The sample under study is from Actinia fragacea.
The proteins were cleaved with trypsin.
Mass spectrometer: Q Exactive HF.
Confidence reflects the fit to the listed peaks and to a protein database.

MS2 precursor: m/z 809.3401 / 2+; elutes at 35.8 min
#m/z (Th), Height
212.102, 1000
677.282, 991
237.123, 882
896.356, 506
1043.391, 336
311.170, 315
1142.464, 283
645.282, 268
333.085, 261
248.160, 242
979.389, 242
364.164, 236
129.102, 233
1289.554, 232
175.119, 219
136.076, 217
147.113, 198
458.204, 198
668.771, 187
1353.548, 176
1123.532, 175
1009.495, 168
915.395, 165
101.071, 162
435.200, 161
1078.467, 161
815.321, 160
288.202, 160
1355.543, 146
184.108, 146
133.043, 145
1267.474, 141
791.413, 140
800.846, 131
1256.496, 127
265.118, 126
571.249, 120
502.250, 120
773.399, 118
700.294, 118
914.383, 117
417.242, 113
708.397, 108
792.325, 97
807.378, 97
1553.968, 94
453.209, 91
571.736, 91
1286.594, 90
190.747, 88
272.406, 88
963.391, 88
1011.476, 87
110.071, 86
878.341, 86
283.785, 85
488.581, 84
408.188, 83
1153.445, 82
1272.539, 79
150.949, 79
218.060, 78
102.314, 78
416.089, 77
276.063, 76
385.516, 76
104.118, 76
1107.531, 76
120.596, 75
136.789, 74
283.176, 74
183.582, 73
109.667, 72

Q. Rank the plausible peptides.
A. TYPNVM(ox)SMENAGC(cam)K - 0.99

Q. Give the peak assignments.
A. [(129.102, "y1-H2O"), (133.043, "imm(C(cam))"), (136.076, "imm(Y)"), (147.113, "y1"), (237.123, "a2"), (265.118, "b2"), (311.170, "int PNV"), (364.164, "y3"), (435.200, "y4"), (458.204, "b4-H2O"), (571.736, "y10^2"), (645.282, "y12-CH4SO^2"), (668.771, "y12-NH3^2"), (677.282, "y12^2"), (792.325, "b7-NH3"), (878.341, "y8-H2O"), (896.356, "y8"), (979.389, "y9-CH4SO"), (1043.391, "y9"), (1078.467, "y10-CH4SO"), (1142.464, "y10"), (1256.496, "y11"), (1289.554, "y12-CH4SO"), (1353.548, "y12")]

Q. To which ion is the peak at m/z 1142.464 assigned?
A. You are looking at y10 at m/z 1142.464, which corresponds to the last 10 residues (VMSMENAGCK), charge 1+.

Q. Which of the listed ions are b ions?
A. b2.